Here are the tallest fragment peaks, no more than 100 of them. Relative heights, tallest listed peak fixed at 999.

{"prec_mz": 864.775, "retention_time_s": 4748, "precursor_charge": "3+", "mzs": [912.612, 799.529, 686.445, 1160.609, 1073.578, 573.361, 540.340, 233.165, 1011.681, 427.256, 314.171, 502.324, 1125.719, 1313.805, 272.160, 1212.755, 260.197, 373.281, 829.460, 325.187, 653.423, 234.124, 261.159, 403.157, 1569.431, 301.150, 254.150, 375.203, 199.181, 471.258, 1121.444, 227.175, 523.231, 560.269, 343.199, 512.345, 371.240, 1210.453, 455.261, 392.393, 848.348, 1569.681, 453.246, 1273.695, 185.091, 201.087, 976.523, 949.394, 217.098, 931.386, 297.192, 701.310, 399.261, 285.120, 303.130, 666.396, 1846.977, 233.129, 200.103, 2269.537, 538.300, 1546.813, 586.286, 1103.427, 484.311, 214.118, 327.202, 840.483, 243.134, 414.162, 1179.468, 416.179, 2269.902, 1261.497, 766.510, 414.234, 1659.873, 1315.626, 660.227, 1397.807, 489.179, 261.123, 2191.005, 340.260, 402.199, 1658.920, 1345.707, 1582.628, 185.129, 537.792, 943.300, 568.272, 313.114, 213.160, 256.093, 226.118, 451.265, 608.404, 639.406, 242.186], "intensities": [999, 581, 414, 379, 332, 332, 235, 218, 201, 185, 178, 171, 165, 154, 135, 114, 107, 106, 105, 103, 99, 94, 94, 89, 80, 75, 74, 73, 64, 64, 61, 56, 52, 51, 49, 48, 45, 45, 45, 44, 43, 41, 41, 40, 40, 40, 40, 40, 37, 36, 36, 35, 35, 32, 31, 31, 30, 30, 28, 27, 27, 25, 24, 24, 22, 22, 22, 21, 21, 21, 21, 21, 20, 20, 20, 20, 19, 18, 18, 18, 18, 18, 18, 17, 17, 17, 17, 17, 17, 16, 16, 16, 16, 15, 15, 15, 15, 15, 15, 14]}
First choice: VATAQDDM(+15.99)TGDGTTSNVLLIAELLK, 99%
Monoisotopic mass: 2591.3000 Da
Protein: Putative chaperonin containing t-complex protein 1, zeta subunit, tcpz (G4V5L4)
Species: Schistosoma mansoni
Measured neutral mass: 2591.303 Da
Order taken from the database: V1-T3, G10-D11, G12-T13, L24-K25
Fragment annotation: 185.129 (int. IA) | 199.181 (int. LL-CO) | 200.103 (int. AQ) | 201.087 (int. AE) | 213.160 (int. VL) | 214.118 (int. NV) | 227.175 (int. LL) | 242.186 (y_2-H2O) | 243.134 (int. EL) | 254.150 (b_3-H2O) | 260.197 (y_2) | 272.160 (b_3) | 285.120 (int. TSN-H2O) | 301.150 (int. TAQ) | 303.130 (int. TSN) | 314.171 (int. IAE) | 325.187 (b_4-H2O) | 327.202 (int. NVL) | 340.260 (int. LLI) | 343.199 (b_4) | 373.281 (y_3) | 402.199 (int. TSNV) | 414.234 (int. SNVL) | 416.179 (int. TAQD) | 427.256 (int. LIAE) | 453.246 (b_5-H2O) | 471.258 (b_5) | 484.311 (y_4-H2O) | 502.324 (y_4) | 568.272 (b_6-H2O) | 573.361 (y_5) | 586.286 (b_6) | 686.445 (y_6) | 701.310 (b_7) | 799.529 (y_7) | 848.348 (b_8) | 912.612 (y_8) | 931.386 (b_9-H2O) | 949.394 (b_9) | 1011.681 (y_9) | 1103.427 (b_11-H2O) | 1121.444 (b_11) | 1125.719 (y_10) | 1212.755 (y_11) | 1261.497 (b_13-H2O) | 1313.805 (y_12)
Another precursor seems to contribute: FLNFSDGSPYETLHSTISNAISPFYKSYIR (4+, m/z 864.43): 261.159 (b_2) | 375.203 (b_3) | 451.265 (y_3) | 538.300 (y_4) | 666.396 (y_5) | 829.460 (y_6) | 976.523 (y_7) | 1073.578 (y_8) | 1160.609 (y_9) | 1273.695 (y_10) | 1846.977 (y_16)

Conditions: The sample originates from Schistosoma mansoni. Conditions of this sample: material: esophageal fragment; time: adult, 45 days after mouse infection. Enzyme: trypsin.